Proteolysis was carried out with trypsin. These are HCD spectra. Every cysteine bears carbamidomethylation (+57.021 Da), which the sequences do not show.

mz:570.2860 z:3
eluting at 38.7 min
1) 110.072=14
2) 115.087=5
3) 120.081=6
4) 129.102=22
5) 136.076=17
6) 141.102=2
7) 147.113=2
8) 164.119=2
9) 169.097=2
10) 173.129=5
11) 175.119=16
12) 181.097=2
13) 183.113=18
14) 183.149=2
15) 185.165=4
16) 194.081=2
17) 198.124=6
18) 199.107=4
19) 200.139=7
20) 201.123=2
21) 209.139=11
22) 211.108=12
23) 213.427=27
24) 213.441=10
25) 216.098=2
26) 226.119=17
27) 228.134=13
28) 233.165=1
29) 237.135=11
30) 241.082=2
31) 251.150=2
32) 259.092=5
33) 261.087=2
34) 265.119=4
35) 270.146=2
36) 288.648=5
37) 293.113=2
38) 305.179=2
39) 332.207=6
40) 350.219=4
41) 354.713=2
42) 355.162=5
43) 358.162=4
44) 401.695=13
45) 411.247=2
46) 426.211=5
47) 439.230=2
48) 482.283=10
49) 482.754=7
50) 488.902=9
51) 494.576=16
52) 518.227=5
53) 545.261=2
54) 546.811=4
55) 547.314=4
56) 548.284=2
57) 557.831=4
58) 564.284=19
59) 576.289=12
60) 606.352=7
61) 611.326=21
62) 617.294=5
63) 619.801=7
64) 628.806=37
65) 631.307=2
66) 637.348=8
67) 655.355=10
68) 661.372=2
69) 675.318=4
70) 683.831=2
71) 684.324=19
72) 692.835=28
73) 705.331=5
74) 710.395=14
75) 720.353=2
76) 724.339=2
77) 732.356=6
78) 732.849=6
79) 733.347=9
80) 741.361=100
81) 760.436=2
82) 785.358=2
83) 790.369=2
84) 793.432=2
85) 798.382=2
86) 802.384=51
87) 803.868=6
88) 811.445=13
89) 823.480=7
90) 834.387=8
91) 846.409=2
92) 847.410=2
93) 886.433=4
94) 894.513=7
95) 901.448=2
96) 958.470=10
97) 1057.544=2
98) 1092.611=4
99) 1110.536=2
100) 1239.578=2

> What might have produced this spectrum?
LNPQEYLTSTACRR (confidence 99%)

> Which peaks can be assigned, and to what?
175.119 y1, 426.211 y7++, 482.754 y8++, 564.284 y9++, 628.806 y10++, 692.835 y11++, 741.361 y12++, 494.576 y12+++, 798.382 y13++, 228.134 b2, 545.261 y4-NH3, 732.356 y6-H2O, 733.347 y6-NH3, 834.387 y7-NH3, 1110.536 y9-NH3, 1239.578 y10-NH3, 619.801 y10-H2O++, 683.831 y11-H2O++, 684.324 y11-NH3++, 732.849 y12-NH3++, 211.108 b2-NH3, 200.139 a2, 355.162 int. PQE, 631.307 int. PQEYL, 136.076 Y immonium
Probably mixed in: MKEEVPTALVEAHVR [z=3] - 411.247 y3, 482.283 y4, 518.227 b4, 611.326 y5, 617.294 b5, 710.395 y6, 823.480 y7, 886.433 b8, 894.513 y8, 1092.611 y10